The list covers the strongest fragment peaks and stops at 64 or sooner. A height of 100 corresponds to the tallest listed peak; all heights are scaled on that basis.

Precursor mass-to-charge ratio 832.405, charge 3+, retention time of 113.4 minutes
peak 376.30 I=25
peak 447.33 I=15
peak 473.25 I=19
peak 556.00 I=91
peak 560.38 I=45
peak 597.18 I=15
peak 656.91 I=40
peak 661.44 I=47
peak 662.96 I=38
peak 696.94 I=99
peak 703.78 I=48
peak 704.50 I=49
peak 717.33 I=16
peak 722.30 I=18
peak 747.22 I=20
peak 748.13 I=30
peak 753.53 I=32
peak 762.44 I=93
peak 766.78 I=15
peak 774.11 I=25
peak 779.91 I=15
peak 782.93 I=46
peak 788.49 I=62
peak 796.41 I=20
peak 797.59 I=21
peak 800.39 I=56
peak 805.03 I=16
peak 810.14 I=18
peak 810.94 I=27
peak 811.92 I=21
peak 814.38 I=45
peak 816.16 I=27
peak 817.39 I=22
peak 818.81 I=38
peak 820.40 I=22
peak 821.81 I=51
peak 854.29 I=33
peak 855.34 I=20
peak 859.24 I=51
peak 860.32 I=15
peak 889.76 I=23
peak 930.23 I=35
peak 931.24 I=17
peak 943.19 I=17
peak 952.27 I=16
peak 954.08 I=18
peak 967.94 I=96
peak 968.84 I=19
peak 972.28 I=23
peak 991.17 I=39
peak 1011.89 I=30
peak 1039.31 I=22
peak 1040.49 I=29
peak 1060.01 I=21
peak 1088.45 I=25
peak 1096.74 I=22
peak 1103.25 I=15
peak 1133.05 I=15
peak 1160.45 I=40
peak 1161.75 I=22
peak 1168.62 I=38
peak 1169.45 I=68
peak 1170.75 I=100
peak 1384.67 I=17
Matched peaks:
| m/z | ion |
|---|---|
| 696.94 | b11++ |
| 762.44 | b12++ |
| 788.49 | y7+ |
| 859.24 | y8+ |
| 661.44 | b10++ |
| 818.81 | b13++ |
| 854.29 | b14++ |
| 753.53 | y14++ |
| 1011.89 | b17++ |
| 1040.49 | y19++ |
| 889.76 | b15++ |
| 972.28 | y9+ or b7-H2O+ |
| 473.25 | y4+ |
| 717.33 | y6+ |
| 860.32 | y8+ 13C |
Candidates:
- [+229.1629]-ADRDESSPYAAMLAAQ[+0.9840]DVAQR (75%)
- [+229.1629]-ADRDESSPYAAMLAAQDVAQ[+0.9840]R (10%)
Protein match: Small ribosomal subunit protein uS11 (RPS14, P62263)
Protein positions: 64-84
Taxon: Homo sapiens

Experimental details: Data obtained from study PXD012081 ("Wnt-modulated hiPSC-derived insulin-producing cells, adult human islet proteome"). The sample originates from Homo sapiens. Sample details: run type: fraction series; material: hiPSC-derived pancreatic endocrine cells and adult pancreatic islets (mixed in TMT pool); extract: basic pH reversed-phase peptide fraction. Enzyme used for proteolysis: trypsin. Fragmentation was carried out by CID, with Orbitrap Fusion as the instrument. Fragment masses are of low resolution, good to about 0.5 m/z.